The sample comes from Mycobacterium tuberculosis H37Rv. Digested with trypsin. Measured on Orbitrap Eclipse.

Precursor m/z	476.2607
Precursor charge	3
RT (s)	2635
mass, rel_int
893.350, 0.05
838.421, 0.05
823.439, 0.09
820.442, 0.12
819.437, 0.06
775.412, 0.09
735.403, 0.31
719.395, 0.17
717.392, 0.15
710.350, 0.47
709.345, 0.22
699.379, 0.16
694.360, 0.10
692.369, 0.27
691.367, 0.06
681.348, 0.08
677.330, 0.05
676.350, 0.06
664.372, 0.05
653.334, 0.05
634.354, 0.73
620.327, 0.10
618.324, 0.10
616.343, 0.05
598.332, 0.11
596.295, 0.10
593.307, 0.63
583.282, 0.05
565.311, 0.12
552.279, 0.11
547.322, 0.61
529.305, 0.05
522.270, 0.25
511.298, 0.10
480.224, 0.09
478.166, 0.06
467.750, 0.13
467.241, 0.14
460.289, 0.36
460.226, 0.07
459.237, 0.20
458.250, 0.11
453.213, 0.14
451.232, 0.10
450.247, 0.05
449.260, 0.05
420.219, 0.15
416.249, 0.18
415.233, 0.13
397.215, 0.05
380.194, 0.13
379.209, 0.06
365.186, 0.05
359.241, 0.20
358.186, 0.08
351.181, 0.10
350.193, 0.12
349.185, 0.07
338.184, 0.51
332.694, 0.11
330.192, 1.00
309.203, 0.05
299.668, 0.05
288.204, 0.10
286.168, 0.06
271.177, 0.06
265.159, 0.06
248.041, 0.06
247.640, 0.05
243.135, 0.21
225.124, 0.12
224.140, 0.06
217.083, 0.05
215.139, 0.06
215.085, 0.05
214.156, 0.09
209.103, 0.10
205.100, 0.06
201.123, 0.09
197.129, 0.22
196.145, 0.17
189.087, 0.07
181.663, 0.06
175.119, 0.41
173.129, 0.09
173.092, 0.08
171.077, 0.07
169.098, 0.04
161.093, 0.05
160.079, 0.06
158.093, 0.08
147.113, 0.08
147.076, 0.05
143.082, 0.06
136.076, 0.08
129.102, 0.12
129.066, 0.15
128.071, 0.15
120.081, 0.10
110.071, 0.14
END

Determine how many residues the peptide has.
14 residues in total.

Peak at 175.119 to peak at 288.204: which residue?
The difference is 113.085, which corresponds to leucine or isoleucine (L/I), residue mass 113.084.

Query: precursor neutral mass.
1425.760 Da [(m/z − 1.00728) × 3].

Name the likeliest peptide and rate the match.
- LEHAAAVTSSTALR [0.99]

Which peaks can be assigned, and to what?
175.119  y1 +R
288.204  y2 +L
359.241  y3 +A
460.289  y4 +T
547.322  y5 +S
634.354  y6 +S
735.403  y7 +T
243.135  b2 +LE
380.194  b3 +H
451.232  b4 +A
522.270  b5 +A
593.307  b6 +A
692.369  b7 +V
397.215  b8^2+ +T
158.093  y1-17
271.177  y2-17
265.159  y5-18^2+
616.343  y6-18
717.392  y7-18
225.124  b2-18
775.412  b8-18
215.139  a2
565.311  a6
351.181  HAAA internal
110.071  immonium H